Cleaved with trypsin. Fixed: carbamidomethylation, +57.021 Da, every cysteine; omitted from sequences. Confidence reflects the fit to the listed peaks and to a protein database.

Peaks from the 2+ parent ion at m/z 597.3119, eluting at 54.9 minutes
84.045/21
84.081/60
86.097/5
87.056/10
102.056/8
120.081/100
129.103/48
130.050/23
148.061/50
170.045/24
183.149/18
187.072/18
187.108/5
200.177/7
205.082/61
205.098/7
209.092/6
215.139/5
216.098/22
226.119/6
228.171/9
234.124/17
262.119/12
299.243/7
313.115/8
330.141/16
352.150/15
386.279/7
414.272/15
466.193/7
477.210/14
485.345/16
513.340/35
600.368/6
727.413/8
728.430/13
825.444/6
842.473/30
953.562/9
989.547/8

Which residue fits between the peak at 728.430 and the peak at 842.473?
The spacing comes out at 114.043. That corresponds to asparagine (N), residue mass 114.043.

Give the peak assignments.
imm(E-H2O): 84.05
imm(K-NH3): 84.08
imm(N): 87.06
imm(E): 102.06
imm(F): 120.08
y1-H2O: 130.05
y1: 148.06
y2-H2O: 187.07
internal-VS: 187.11
a2: 200.18
y2: 205.08
internal-FG: 205.10
internal-SQ: 216.10
b2: 228.17
internal-NF-CO: 234.12
internal-NF: 262.12
internal-SQN: 330.14
y3: 352.15
a4: 386.28
b4: 414.27
y4: 466.19
internal-SQNF: 477.21
a5: 485.35
b5: 513.34
b6: 600.37
b7: 728.43
b8-NH3: 825.44
b8: 842.47
b9: 989.55

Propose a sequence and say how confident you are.
KVSVVSQNFGE
Reliability: 0.99
Alternative assignments: none

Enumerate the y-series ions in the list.
y1, y2, y3 and y4.

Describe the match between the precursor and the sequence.
The error is +0.4 ppm, given a calculated m/z of 597.3117.